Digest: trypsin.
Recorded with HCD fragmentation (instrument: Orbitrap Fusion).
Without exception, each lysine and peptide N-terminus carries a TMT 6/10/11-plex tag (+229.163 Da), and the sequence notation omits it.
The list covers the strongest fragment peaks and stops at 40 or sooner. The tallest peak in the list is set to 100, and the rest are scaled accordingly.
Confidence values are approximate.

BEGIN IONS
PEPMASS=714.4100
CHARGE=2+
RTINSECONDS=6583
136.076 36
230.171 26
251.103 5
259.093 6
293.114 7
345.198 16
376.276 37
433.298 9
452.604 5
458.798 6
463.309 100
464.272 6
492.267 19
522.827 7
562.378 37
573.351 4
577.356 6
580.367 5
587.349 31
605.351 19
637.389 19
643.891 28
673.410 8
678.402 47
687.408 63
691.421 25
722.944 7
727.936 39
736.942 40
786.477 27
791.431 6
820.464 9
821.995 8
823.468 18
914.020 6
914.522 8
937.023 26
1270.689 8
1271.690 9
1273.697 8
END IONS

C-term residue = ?
Residue: lysine (K).

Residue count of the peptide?
Residue count: 8.

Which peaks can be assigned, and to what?
- y_1, 376.276
- whole tag, 230.171
- b_2, 492.267
- b_3, 605.351
- y_4, 637.389
- y_5, 823.468
- b_1, 345.198
- y_2, 433.298
- b_4, 791.431
- a_3, 577.356
- a_2, 464.272
- y_3, 580.367

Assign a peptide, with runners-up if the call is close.
DFIWGFGK
Estimated confidence: secure, 99%

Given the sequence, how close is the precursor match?
Taking 714.4080 as the calculated m/z, the error equals +2.8 ppm.